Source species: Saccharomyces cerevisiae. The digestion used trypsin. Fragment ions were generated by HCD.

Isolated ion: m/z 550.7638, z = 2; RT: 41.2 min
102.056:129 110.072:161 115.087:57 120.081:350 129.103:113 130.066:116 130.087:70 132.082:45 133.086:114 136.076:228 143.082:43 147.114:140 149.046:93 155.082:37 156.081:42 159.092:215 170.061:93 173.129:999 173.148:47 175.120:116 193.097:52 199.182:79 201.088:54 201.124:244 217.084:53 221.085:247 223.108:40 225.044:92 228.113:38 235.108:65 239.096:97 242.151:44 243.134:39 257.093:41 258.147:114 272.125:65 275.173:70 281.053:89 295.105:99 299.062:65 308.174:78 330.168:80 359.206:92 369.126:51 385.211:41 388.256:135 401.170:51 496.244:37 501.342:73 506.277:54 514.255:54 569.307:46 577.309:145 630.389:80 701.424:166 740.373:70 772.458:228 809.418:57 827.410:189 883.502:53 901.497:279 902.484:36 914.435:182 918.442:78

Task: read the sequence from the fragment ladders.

Precursor (2+) at m/z 550.7638: neutral mass 1099.513 Da.

y ladder (C-terminus first), start = water + proton (19.018):
y1 175.120: +156.102 = R
y3 359.206: +184.086 = a gap that fits P + S (order open)
y4 506.277: +147.071 = F
y5 577.309: +71.032 = A
y6 740.373: +163.064 = Y
y7 827.410: +87.037 = S
y8 914.435: +87.025 = S
From the final y ion to the whole peptide (MH+): 186.09 = W

Together the steps give WSSYAF<184.086>R, with each open stretch written as its mass.

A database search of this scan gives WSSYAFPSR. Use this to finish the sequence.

PS weighs 184.085, for the gap of 184.086.
Calculated mass 1099.509 Da; observed 1099.513 Da.

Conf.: 99%
Peak assignments: [(120.08, "imm(F)"), (136.08, "imm(Y)"), (159.09, "imm(W)"), (175.12, "y1"), (359.21, "y3"), (506.28, "y4"), (577.31, "y5"), (740.37, "y6"), (827.41, "y7"), (914.44, "y8")]